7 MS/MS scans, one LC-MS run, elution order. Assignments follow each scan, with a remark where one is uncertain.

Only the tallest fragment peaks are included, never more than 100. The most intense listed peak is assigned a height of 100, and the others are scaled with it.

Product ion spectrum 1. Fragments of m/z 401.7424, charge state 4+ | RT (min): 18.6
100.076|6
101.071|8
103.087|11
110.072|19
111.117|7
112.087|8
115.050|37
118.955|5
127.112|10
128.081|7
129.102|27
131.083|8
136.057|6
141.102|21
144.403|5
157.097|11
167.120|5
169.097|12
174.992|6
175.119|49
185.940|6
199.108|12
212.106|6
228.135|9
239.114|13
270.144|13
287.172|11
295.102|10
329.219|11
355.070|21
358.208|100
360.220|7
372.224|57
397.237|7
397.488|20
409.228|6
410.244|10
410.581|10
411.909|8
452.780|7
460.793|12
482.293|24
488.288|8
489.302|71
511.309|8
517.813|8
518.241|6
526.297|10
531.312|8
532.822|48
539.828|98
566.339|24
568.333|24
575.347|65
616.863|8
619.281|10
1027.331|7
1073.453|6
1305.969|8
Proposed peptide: unidentified

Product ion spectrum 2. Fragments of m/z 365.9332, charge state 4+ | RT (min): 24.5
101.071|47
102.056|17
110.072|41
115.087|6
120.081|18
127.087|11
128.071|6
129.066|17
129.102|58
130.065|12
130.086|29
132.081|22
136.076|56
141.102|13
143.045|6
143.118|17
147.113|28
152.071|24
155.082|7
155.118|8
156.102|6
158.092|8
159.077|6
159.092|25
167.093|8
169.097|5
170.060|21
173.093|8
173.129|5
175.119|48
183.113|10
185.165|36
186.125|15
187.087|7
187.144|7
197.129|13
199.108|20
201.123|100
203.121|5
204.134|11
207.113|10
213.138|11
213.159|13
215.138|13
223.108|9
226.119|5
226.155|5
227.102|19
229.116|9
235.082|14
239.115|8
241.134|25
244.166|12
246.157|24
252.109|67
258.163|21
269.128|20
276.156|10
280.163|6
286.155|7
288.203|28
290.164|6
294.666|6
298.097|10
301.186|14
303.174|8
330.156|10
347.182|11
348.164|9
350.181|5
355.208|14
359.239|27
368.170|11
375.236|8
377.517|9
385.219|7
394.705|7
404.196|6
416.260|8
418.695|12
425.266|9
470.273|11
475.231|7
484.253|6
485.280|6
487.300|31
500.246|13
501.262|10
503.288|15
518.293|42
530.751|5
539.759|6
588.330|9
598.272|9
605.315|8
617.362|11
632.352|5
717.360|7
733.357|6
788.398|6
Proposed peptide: WVPEITHH[+57.0215]C[+57.0215]PK
Estimated confidence: very low
Fragment annotation: 147.113 y1 | 244.166 y2 | 404.196 y3 | 598.272 y4 | 368.170 y5²⁺ | 418.695 y6²⁺ | 475.231 y7²⁺ | 539.759 y8²⁺ | 286.155 b2 | 129.102 y1-H2O | 130.086 y1-NH3 | 226.155 y2-H2O | 530.751 y8-H2O²⁺ | 258.163 a2 | 355.208 a3 | 102.056 imm(E) | 110.072 imm(H) | 159.092 imm(W)

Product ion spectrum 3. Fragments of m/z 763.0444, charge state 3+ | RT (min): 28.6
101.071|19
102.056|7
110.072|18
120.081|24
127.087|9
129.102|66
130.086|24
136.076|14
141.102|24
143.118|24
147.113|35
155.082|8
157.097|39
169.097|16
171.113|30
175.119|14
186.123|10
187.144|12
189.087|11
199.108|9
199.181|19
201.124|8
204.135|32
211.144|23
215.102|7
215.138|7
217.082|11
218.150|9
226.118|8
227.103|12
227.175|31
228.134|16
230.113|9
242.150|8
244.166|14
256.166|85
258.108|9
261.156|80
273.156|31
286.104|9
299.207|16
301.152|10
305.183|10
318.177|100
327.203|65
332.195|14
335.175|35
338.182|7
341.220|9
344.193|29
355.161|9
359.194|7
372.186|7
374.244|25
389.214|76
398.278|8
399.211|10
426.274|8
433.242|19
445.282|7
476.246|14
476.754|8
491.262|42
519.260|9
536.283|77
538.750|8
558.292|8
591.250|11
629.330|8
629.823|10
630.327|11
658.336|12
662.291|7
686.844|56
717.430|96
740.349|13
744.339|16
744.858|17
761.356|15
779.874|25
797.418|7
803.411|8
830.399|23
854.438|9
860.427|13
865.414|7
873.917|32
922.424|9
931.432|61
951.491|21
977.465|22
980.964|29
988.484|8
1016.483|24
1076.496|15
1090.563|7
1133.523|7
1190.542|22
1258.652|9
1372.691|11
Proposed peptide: GVVAVDSTAN[+0.9840]GGPALGSREDQSAK
Estimated confidence: very high
Molecular formula: C93H155N29O38
Monoisotopic mass: 2286.1088 Da
Fragment annotation: 147.113 y1 | 218.150 y2 | 305.183 y3 | 433.242 y4 | 977.465 y9 | 629.823 y12²⁺ | 658.336 y13²⁺ | 1372.691 y14 | 686.844 y14²⁺ | 779.874 y16²⁺ | 830.399 y17²⁺ | 873.917 y18²⁺ | 931.432 y19²⁺ | 980.964 y20²⁺ | 1016.483 y21²⁺ | 157.097 b2 | 256.166 b3 | 327.203 b4 | 426.274 b5 | 130.086 y1-NH3 | 201.124 y2-NH3 | 922.424 y19-H2O²⁺ | 129.102 a2 | 299.207 a4 | 398.278 a5 | 226.118 GPA internal | 242.150 ALG internal | 101.071 imm(Q) | 102.056 imm(E) | 630.327 y12²⁺ isotope

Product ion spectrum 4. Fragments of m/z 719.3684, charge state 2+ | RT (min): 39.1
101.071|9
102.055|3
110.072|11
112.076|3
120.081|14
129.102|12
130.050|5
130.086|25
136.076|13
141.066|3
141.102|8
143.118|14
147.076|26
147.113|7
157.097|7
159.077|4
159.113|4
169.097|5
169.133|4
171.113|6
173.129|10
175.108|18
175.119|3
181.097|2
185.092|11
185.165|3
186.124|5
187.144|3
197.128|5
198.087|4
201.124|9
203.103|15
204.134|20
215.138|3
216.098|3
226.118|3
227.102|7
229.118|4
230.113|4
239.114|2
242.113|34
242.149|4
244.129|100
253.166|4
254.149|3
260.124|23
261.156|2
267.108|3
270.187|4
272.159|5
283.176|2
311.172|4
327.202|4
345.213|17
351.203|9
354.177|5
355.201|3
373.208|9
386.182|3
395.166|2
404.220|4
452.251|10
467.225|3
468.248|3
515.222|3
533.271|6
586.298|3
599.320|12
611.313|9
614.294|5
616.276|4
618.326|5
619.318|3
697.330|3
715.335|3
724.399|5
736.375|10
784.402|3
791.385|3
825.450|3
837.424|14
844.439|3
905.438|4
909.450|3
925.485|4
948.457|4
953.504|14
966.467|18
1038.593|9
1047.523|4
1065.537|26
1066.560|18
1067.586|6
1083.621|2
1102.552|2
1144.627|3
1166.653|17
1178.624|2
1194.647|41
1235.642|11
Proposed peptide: none found

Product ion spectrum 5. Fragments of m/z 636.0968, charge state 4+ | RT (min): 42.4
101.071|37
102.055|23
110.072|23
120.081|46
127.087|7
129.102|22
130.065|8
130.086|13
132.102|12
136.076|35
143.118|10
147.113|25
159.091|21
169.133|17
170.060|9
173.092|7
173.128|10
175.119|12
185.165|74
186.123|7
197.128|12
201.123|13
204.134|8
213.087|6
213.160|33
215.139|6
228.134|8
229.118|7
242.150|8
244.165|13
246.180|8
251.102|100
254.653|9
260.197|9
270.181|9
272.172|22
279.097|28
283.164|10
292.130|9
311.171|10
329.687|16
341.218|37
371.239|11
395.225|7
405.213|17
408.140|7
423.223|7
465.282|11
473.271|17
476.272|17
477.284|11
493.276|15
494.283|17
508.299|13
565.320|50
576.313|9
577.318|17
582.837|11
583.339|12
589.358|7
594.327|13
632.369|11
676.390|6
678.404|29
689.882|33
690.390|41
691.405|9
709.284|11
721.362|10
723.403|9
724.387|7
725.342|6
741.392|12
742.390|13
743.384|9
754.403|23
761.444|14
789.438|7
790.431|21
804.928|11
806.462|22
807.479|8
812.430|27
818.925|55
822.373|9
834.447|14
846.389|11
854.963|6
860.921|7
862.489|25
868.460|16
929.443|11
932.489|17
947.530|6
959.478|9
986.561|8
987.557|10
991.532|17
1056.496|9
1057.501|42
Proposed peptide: [+57.0215]-LRPRPYLPNVDEEVQIGHVPR
Estimated confidence: low
Fragment annotation: 175.119 y1 | 272.172 y2 | 371.239 y3 | 186.123 y3²⁺ | 508.299 y4 | 254.653 y4²⁺ | 565.320 y5 | 283.164 y5²⁺ | 678.404 y6 | 806.462 y7 | 477.284 b7²⁺ | 582.837 b9²⁺ | 632.369 b10²⁺ | 689.882 b11²⁺ | 754.403 b12²⁺ | 818.925 b13²⁺ | 868.460 b14²⁺ | 932.489 b15²⁺ | 724.387 b18³⁺ | 789.438 y7-NH3 | 395.225 y7-NH3²⁺ | 143.118 a1 | 311.171 PNV internal | 341.218 VQI internal | 101.071 imm(Q) | 102.055 imm(E) | 110.072 imm(H) | 136.076 imm(Y) | 583.339 b9²⁺ isotope | 690.390 b11²⁺ isotope

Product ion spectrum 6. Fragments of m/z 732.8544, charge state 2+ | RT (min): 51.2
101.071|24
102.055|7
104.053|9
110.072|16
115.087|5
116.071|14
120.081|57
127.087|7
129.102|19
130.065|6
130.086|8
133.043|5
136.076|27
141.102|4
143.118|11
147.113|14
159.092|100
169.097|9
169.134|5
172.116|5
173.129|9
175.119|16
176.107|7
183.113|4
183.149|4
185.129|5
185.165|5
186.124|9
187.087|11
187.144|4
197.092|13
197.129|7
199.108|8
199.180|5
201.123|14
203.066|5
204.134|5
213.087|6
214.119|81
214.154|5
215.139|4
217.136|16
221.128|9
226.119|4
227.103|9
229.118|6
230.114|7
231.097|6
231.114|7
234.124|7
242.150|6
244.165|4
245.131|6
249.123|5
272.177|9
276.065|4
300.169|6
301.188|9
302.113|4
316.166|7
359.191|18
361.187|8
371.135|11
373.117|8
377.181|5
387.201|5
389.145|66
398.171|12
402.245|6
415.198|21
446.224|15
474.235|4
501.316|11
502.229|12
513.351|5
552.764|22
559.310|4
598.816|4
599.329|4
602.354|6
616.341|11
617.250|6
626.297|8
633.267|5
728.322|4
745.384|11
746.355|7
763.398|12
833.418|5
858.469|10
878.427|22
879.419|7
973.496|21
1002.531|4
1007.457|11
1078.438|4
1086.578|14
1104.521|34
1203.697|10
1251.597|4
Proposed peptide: VNFPEN[+0.9840]GFLSPDK
Estimated confidence: very high
Molecular formula: C67H97N15O22
Monoisotopic mass: 1463.6933 Da
Fragment annotation: 147.113 y1 | 359.191 y3 | 446.224 y4 | 559.310 y5 | 763.398 y7 | 878.427 y8 | 1104.521 y10 | 552.764 y10²⁺ | 1251.597 y11 | 626.297 y11²⁺ | 214.119 b2 | 361.187 b3 | 129.102 y1-H2O | 130.086 y1-NH3 | 745.384 y7-H2O | 197.092 b2-NH3 | 186.124 a2 | 102.055 imm(E) | 120.081 imm(F)

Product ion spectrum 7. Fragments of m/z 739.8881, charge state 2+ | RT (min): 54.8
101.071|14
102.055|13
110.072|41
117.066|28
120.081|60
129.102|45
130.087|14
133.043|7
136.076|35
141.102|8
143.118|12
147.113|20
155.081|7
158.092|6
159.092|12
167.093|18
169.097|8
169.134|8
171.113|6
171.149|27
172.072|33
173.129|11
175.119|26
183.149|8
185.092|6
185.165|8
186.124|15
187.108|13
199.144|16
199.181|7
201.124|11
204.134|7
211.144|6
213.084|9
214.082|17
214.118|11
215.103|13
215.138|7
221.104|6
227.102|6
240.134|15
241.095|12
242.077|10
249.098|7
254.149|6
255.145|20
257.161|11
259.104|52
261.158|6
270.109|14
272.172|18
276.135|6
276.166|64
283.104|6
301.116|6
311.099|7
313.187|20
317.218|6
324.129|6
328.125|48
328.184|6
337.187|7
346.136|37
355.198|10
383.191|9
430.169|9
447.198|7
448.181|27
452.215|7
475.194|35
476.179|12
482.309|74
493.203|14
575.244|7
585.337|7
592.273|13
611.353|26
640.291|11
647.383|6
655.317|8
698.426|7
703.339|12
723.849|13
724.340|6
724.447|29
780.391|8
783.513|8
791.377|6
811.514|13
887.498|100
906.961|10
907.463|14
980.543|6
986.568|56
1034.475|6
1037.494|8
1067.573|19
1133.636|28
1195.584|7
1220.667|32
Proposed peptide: [+57.0215]-SNSFVYLEPLPR
Estimated confidence: moderate
Fragment annotation: 175.119 y1 | 272.172 y2 | 482.309 y4 | 611.353 y5 | 887.498 y7 | 986.568 y8 | 1133.636 y9 | 1220.667 y10 | 259.104 b2 | 346.136 b3 | 493.203 b4 | 592.273 b5 | 158.092 y1-NH3 | 255.145 y2-NH3 | 241.095 b2-H2O | 242.077 b2-NH3 | 328.125 b3-H2O | 475.194 b4-H2O | 476.179 b4-NH3 | 575.244 b5-NH3 | 117.066 a1 | 183.149 PL-CO internal | 211.144 PL internal | 227.102 EP internal | 102.055 imm(E) | 120.081 imm(F) | 136.076 imm(Y)

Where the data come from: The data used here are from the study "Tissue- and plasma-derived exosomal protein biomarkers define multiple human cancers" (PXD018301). Species listed for the study: Homo sapiens and Mus musculus. Sample conditions: strain: 4T1 (breast cancer cell line); material: exosomes from cell culture supernatant; extract: sequential ultracentrifugation, tryptic digest. The enzyme used for digestion was trypsin. The experiment used HCD for fragmentation.